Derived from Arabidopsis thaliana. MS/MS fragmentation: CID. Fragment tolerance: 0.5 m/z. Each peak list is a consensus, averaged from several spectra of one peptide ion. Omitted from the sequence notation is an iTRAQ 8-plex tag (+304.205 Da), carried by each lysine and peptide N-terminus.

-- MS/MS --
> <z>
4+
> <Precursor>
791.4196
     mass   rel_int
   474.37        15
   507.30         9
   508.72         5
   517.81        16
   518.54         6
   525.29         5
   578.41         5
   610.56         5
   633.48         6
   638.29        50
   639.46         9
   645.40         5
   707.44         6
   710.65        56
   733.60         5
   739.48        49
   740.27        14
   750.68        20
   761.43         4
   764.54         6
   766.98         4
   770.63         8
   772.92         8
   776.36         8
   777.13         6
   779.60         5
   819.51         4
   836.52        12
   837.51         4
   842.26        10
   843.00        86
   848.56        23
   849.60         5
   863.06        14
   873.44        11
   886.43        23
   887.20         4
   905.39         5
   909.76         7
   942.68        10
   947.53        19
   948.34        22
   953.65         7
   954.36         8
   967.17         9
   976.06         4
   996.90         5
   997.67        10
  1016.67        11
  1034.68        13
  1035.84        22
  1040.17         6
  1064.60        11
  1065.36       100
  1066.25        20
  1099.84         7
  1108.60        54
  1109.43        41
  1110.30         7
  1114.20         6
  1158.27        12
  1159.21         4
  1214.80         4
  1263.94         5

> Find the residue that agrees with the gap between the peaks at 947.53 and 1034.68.
The difference is 87.15, which corresponds to serine (S), residue mass 87.03.

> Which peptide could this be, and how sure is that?
YGLPLVSPVDDEGKFTEEAGQFR 0.99

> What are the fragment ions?
y16^2 at 1065.36, y16^3 at 710.65, y17^2 at 1108.60, b3 at 638.29, y17^3 at 739.48, b5 at 848.56, b6 at 947.53, b6^2 at 474.37, b7 at 1034.68, y7 at 836.52, y18^2 at 1158.27, y15^2 or b7-H2O at 1016.67, b3 M+1 at 639.46, y14^2 at 967.17, y4 at 507.30, y13^2 at 909.76, b14^2 at 1040.17, b5 M+1 at 849.60, b2 at 525.29, a3 at 610.56, y5 at 578.41, y19^2 at 1214.80, y7 M+1 at 837.51